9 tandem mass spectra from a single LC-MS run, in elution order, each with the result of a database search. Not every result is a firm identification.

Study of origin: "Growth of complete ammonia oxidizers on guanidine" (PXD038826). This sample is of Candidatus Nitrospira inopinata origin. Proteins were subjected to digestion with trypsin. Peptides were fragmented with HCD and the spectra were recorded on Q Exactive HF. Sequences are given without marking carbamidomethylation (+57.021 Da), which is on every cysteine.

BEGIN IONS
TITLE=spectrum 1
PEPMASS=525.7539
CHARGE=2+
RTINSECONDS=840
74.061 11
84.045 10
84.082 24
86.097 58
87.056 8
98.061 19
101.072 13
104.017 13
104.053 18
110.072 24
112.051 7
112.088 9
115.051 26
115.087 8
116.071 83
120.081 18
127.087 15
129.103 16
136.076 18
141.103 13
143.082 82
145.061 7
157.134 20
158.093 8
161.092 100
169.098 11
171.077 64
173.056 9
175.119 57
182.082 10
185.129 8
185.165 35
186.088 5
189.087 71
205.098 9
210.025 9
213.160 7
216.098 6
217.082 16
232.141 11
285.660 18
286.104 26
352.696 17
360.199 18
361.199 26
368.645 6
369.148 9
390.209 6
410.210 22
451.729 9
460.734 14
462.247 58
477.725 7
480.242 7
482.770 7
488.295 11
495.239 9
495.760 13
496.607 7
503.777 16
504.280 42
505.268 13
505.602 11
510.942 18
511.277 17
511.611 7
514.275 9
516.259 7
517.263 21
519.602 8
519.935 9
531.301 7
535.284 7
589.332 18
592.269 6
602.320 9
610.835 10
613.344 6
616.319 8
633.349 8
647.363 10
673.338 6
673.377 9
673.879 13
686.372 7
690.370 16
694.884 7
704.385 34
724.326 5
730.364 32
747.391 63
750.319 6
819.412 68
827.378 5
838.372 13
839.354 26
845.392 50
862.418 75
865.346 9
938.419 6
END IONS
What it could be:
1. STDGGK[Carbamyl]TWR	high, 90%
Formula: C43H67N15O16
Calculated monoisotopic mass: 1049.4890 Da
Mass error: +4.0 ppm
Neutral mass: 1049.493 Da
Peak identities: 74.061 -> T immonium, 112.088 -> R-NH3 immonium, 158.093 -> y1-NH3, 161.092 -> a2, 171.077 -> b2-H2O, 175.119 -> y1, 189.087 -> b2, 286.104 -> b3-H2O, 361.199 -> y2, 462.247 -> y3, 516.259 -> GK[Carbamyl]TW internal, 616.319 -> y4-NH3, 633.349 -> y4, 673.338 -> y5-NH3, 690.370 -> y5, 730.364 -> y6-NH3, 747.391 -> y6, 845.392 -> y7-NH3, 862.418 -> y7

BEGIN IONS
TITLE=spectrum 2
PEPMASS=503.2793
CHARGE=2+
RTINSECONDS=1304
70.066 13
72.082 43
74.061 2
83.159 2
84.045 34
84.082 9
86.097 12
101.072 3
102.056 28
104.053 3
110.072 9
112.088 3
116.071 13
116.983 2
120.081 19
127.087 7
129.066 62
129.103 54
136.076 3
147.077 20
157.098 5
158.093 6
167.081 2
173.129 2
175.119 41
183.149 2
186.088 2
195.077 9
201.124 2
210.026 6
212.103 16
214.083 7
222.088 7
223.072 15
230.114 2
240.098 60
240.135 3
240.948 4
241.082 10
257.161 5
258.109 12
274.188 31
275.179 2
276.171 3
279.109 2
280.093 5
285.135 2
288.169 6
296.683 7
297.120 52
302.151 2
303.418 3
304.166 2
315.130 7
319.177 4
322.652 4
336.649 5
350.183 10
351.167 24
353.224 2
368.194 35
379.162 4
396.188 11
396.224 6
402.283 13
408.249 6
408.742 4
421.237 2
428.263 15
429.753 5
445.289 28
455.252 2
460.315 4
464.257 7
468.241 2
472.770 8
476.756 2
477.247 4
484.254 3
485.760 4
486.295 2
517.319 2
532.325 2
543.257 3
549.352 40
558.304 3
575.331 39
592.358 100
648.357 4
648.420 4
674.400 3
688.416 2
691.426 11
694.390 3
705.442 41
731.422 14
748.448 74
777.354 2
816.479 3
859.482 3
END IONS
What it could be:
1. EQGVFK[Carbamyl]VR	high, 90%
Formula: C44H72N14O13
Calculated monoisotopic mass: 1004.5403 Da
Mass error: +3.7 ppm
Neutral mass: 1004.544 Da
Peak identities: 72.082 -> V immonium, 84.045 -> E-H2O immonium, 101.072 -> Q immonium, 102.056 -> a1, 112.088 -> R-NH3 immonium, 120.081 -> F immonium, 129.103 -> GV-CO internal, 157.098 -> GV internal, 158.093 -> y1-NH3, 175.119 -> y1, 186.088 -> QG internal, 230.114 -> a2, 240.098 -> b2-H2O, 241.082 -> b2-NH3, 257.161 -> y2-NH3, 258.109 -> b2, 274.188 -> y2, 288.169 -> y4-NH3++, 296.683 -> y4++, 297.120 -> b3-H2O, 304.166 -> GVF internal, 315.130 -> b3, 319.177 -> FK[Carbamyl] internal, 396.188 -> b4-H2O, 428.263 -> y3-NH3, 445.289 -> y3, 543.257 -> b5-H2O, 575.331 -> y4-NH3, 592.358 -> y4, 674.400 -> y5-NH3, 691.426 -> y5, 731.422 -> y6-NH3, 748.448 -> y6, 859.482 -> y7-NH3

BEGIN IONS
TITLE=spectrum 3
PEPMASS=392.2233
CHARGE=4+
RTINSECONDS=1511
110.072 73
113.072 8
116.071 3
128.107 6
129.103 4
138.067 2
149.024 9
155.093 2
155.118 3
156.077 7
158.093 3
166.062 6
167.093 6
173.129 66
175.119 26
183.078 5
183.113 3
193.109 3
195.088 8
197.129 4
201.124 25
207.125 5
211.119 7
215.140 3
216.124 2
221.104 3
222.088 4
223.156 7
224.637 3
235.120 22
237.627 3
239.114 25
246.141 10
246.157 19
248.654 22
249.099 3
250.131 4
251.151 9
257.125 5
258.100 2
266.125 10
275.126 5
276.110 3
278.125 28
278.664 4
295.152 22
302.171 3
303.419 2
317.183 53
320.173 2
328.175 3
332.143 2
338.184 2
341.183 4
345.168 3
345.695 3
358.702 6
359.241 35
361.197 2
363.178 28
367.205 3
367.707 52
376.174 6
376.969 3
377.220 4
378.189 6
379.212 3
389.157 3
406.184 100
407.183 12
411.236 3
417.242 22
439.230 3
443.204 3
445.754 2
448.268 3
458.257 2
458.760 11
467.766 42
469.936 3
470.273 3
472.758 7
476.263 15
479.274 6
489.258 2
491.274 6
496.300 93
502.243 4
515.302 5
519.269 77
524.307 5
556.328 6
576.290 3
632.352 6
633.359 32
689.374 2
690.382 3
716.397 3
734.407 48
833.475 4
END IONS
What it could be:
1. [Carbamyl]-PHQLLTVTHHIAR	high, 85%
Formula: C69H112N24O18
Calculated monoisotopic mass: 1564.8586 Da
Mass error: +3.5 ppm
Neutral mass: 1564.864 Da
Peak identities: 110.072 -> H immonium, 113.072 -> a1, 158.093 -> y1-NH3, 173.129 -> TV-CO internal, 175.119 -> y1, 183.113 -> TV-H2O internal, 197.129 -> LT-H2O internal, 201.124 -> TV internal, 211.119 -> TH-CO internal, 215.140 -> LT internal, 221.104 -> TH-H2O internal, 223.156 -> HI-CO internal, 239.114 -> TH internal, 246.157 -> y2, 248.654 -> y4++, 250.131 -> a2, 251.151 -> HI internal, 266.125 -> HQ internal, 275.126 -> HH internal, 278.125 -> b2, 302.171 -> TVT internal, 317.183 -> y5++, 320.173 -> VTH-H2O internal, 338.184 -> VTH internal, 358.702 -> y6-H2O++, 359.241 -> y3, 367.205 -> b6++, 367.707 -> y6++, 376.174 -> THH internal, 378.189 -> a3, 379.212 -> HQL internal, 389.157 -> b3-NH3, 406.184 -> b3, 417.242 -> y7++, 439.230 -> TVTH internal, 458.257 -> b8-H2O++, 458.760 -> y8-H2O++, 467.766 -> y8++, 479.274 -> y4-NH3, 489.258 -> THHI internal, 491.274 -> a4, 496.300 -> y4, 502.243 -> b4-NH3, 515.302 -> y9-H2O++, 519.269 -> b4, 524.307 -> y9++, 632.352 -> b5, 633.359 -> y5, 716.397 -> y6-H2O, 734.407 -> y6, 833.475 -> y7

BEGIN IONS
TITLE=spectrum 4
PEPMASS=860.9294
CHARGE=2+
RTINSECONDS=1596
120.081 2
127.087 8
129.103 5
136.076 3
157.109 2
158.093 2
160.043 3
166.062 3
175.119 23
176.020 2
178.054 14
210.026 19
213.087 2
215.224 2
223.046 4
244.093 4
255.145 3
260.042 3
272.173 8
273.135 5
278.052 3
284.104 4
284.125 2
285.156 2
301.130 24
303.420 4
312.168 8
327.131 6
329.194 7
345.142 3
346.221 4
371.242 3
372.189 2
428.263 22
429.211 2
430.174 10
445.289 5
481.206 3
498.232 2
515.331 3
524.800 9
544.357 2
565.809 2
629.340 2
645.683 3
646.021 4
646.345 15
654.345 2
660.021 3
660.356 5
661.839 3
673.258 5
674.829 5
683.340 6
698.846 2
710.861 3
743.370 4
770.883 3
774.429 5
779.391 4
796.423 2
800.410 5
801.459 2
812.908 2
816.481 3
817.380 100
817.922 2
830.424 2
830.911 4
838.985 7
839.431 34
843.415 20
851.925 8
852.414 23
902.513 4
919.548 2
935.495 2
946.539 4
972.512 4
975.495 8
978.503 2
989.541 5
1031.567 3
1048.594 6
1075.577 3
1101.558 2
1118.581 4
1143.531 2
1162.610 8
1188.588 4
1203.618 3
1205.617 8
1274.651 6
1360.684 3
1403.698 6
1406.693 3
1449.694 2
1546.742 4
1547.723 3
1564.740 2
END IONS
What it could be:
1. YHEAGDETFRLLNR	very high, 99%
Formula: C75H113N23O24
Calculated monoisotopic mass: 1719.8329 Da
Mass error: +6.6 ppm
Neutral mass: 1719.844 Da
Peak identities: 120.081 -> F immonium, 136.076 -> Y immonium, 157.109 -> y1-H2O, 158.093 -> y1-NH3, 175.119 -> y1, 244.093 -> AGD internal, 273.135 -> a2, 301.130 -> b2, 430.174 -> b3, 515.331 -> y4, 524.800 -> y8++, 646.345 -> y11++, 673.258 -> b6, 710.861 -> y12++, 770.883 -> y13-NH3++, 779.391 -> y13++, 851.925 -> parent-H2O++, 852.414 -> parent-NH3++, 919.548 -> y7, 1031.567 -> y8-NH3, 1048.594 -> y8, 1203.618 -> y10-NH3, 1274.651 -> y11-NH3, 1403.698 -> y12-NH3, 1546.742 -> b13

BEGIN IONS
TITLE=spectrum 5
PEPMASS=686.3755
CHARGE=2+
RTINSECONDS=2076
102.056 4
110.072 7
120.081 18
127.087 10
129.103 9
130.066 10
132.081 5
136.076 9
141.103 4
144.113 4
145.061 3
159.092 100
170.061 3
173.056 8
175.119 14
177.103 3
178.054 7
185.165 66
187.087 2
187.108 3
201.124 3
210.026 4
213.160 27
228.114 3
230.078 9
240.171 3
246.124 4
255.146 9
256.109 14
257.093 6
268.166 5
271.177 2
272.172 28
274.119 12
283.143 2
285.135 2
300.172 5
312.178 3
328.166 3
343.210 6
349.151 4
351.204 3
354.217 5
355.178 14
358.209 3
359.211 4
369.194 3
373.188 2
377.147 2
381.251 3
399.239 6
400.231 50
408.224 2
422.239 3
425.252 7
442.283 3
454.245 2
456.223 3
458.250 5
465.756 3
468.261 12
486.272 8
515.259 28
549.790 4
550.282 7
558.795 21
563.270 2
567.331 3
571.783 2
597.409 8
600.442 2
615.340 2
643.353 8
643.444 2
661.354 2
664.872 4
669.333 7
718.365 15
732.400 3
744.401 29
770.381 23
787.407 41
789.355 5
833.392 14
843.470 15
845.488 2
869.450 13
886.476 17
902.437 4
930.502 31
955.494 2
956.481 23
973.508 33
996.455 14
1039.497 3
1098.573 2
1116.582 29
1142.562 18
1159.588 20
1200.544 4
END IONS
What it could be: unknown
Neutral mass: 1370.736 Da

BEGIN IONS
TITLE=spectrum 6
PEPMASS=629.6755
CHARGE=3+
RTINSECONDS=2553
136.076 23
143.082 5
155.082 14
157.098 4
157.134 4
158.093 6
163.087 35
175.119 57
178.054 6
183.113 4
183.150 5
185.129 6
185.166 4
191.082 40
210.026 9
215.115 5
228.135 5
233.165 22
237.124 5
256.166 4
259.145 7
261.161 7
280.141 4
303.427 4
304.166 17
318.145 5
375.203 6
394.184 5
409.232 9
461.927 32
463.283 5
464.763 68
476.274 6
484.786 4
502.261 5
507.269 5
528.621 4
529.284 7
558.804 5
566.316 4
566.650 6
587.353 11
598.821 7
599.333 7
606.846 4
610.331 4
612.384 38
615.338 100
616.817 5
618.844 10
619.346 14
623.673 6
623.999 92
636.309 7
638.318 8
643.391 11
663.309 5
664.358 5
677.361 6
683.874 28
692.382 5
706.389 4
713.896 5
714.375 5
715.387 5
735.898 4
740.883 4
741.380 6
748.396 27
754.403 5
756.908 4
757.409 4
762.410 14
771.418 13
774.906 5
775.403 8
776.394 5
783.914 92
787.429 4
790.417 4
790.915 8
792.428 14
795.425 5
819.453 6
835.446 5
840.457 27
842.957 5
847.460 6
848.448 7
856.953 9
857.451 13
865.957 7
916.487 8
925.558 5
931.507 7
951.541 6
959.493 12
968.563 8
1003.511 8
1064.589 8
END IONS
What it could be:
1. [Carbamyl]-FIAEGLRECRPLVQR	high, 90%
Formula: C81H135N27O23S
Calculated monoisotopic mass: 1885.9945 Da
Mass error: +5.4 ppm
Neutral mass: 1886.005 Da
Peak identities: 157.134 -> IA-CO internal, 158.093 -> y1-NH3, 163.087 -> a1, 175.119 -> y1, 185.129 -> IA internal, 191.082 -> b1, 228.135 -> VQ internal, 304.166 -> b2, 375.203 -> b3, 464.763 -> y7++, 528.621 -> y13+++, 529.284 -> y8++, 566.316 -> y14+++, 566.650 -> y14+++ 13C, 598.821 -> y9-NH3++, 612.384 -> y5, 623.673 -> parent-H2O+++, 623.999 -> parent-NH3+++, 638.318 -> b10++, 683.874 -> y11-NH3++, 692.382 -> y11++, 748.396 -> y12-NH3++, 756.908 -> y12++, 757.409 -> y12++ 13C, 783.914 -> b13-H2O++, 792.428 -> y13++, 840.457 -> y14-NH3++, 856.953 -> b14++, 857.451 -> b14++ 13C, 931.507 -> a8, 959.493 -> b8

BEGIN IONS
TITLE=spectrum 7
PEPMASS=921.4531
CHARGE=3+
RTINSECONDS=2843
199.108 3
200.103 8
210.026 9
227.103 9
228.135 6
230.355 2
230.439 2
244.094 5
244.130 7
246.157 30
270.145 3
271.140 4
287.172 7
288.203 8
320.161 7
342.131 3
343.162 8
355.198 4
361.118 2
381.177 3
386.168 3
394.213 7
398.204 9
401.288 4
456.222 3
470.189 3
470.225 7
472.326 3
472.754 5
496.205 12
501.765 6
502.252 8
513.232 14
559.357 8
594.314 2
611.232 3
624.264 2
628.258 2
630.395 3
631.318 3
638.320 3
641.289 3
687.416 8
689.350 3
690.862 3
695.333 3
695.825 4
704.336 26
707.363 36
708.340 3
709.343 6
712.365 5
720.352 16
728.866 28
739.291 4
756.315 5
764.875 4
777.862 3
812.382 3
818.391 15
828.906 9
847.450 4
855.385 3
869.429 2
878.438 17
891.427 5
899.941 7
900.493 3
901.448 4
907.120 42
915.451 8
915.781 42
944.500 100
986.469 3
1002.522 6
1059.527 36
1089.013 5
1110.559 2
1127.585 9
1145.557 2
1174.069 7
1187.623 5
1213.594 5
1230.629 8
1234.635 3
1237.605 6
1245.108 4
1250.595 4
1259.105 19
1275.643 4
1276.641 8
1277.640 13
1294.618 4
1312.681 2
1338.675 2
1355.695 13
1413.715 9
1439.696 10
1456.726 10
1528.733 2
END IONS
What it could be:
1. [Carbamyl]-LNQGLSSRLDLDQFESERANAEAR	very low, 30%
Neutral mass: 2761.337 Da
Peak identities: 246.157 -> y2, 271.140 -> b2, 386.168 -> ANAE internal, 394.213 -> y7++, 456.222 -> b4, 502.252 -> y9++, 631.318 -> y6, 695.333 -> y12-H2O++, 695.825 -> y12-NH3++, 704.336 -> y12++, 818.391 -> y14++, 869.429 -> y23+++, 915.451 -> parent-H2O+++, 915.781 -> parent-NH3+++, 986.469 -> y9-NH3, 1089.013 -> y19-NH3++, 1110.559 -> b10-NH3, 1127.585 -> b10, 1145.557 -> y20-NH3++, 1174.069 -> y21-NH3++, 1237.605 -> y22-H2O++, 1250.595 -> b22-NH3++, 1259.105 -> b22++, 1294.618 -> b23++, 1338.675 -> b12-NH3, 1355.695 -> b12

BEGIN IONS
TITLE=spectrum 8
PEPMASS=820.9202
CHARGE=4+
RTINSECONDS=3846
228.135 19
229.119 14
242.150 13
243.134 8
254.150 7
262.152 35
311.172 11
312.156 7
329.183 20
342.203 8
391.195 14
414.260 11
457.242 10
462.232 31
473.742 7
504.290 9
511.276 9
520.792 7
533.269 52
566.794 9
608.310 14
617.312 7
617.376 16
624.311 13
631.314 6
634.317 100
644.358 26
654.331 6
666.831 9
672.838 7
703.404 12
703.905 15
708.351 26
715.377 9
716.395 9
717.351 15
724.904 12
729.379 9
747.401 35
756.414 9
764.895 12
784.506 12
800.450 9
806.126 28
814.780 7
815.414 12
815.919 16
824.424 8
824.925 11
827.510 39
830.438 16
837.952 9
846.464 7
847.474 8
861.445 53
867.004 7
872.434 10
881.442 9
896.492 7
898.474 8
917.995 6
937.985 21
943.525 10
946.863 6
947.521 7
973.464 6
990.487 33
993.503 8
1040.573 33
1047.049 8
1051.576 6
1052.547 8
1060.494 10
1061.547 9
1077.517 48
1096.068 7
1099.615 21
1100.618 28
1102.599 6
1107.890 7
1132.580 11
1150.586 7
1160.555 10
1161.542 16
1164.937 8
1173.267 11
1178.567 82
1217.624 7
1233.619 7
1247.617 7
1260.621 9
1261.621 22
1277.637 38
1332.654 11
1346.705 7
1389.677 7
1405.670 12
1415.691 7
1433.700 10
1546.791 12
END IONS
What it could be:
1. AEYGSLQNRLEATITNLQVTSENLTAAESR via the M+1 peak	very high, 99%
Formula: C137H227N41O52
Calculated monoisotopic mass: 3278.6379 Da
Neutral mass: 3279.652 Da (M+1 peak)
Peak identities: 228.135 -> NL internal, 242.150 -> LQ internal, 243.134 -> LE internal, 262.152 -> y2, 311.172 -> SLQ-H2O internal, 329.183 -> SLQ internal, 391.195 -> y3, 457.242 -> TNLQ internal, 462.232 -> y4, 533.269 -> y5, 566.794 -> b10++, 631.314 -> b11++, 634.317 -> y6, 666.831 -> b12++, 708.351 -> b13-H2O++, 717.351 -> b13++, 747.401 -> y7, 764.895 -> b14-H2O++, 815.414 -> b15-H2O++, 815.919 -> b15-H2O++ 13C, 824.424 -> b15++, 824.925 -> b15++ 13C, 861.445 -> y8, 872.434 -> b16-H2O++, 881.442 -> b16++, 937.985 -> b17++, 973.464 -> y9-NH3, 990.487 -> y9, 993.503 -> b18-NH3++, 1060.494 -> y10-NH3, 1077.517 -> y10, 1132.580 -> b10, 1160.555 -> y11-H2O, 1161.542 -> y11-NH3, 1178.567 -> y11, 1233.619 -> a11, 1261.621 -> b11, 1277.637 -> y12, 1332.654 -> b12, 1415.691 -> b13-H2O, 1433.700 -> b13, 1546.791 -> b14

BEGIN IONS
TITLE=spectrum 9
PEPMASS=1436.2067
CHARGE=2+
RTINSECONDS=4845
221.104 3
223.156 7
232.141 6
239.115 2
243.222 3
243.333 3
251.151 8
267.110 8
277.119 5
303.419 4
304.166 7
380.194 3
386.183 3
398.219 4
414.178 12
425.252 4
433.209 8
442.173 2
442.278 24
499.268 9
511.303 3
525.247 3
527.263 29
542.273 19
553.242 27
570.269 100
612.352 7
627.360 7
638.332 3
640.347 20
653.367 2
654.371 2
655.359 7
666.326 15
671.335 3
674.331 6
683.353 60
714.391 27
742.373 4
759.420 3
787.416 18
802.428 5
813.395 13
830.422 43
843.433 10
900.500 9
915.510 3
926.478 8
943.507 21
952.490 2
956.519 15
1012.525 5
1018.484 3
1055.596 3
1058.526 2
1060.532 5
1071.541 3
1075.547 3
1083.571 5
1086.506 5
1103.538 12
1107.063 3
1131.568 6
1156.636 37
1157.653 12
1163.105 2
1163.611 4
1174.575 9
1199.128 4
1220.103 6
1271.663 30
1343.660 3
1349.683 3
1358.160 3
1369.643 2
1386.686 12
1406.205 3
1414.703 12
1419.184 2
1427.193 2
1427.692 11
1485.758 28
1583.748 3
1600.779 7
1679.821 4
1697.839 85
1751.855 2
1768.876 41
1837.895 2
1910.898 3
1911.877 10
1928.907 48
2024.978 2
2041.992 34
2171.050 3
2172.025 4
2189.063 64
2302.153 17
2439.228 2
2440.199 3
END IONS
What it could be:
1. [Carbamyl]-IFEHIFLCAPDVDDTVLESGQPLGR	high, 90%
Formula: C127H195N33O41S
Calculated monoisotopic mass: 2870.3909 Da
Mass error: +2.8 ppm
Neutral mass: 2870.399 Da
Peak identities: 223.156 -> HI-CO internal, 232.141 -> y2, 239.115 -> EH-CO internal, 251.151 -> HI internal, 267.110 -> EH internal, 277.119 -> FE internal, 304.166 -> b2, 380.194 -> EHI internal, 398.219 -> HIF internal, 414.178 -> FEH internal, 425.252 -> y4-NH3, 433.209 -> b3, 442.278 -> y4, 511.303 -> HIFL internal, 527.263 -> FEHI internal, 542.273 -> a4, 570.269 -> b4, 627.360 -> y6, 655.359 -> a5, 683.353 -> b5, 714.391 -> y7, 802.428 -> a6, 830.422 -> b6, 843.433 -> y8, 915.510 -> a7, 943.507 -> b7, 956.519 -> y9, 1055.596 -> y10, 1075.547 -> a8, 1103.538 -> b8, 1156.636 -> y11, 1174.575 -> b9, 1220.103 -> y22++, 1271.663 -> y12, 1358.160 -> y24++, 1386.686 -> y13, 1427.193 -> parent-H2O++, 1427.692 -> parent-NH3++, 1485.758 -> y14, 1583.748 -> y15-NH3, 1600.779 -> y15, 1679.821 -> y16-H2O, 1697.839 -> y16, 1751.855 -> y17-NH3, 1768.876 -> y17, 1910.898 -> y18-H2O, 1911.877 -> y18-NH3, 1928.907 -> y18, 2024.978 -> y19-NH3, 2041.992 -> y19, 2171.050 -> y20-H2O, 2172.025 -> y20-NH3, 2189.063 -> y20, 2302.153 -> y21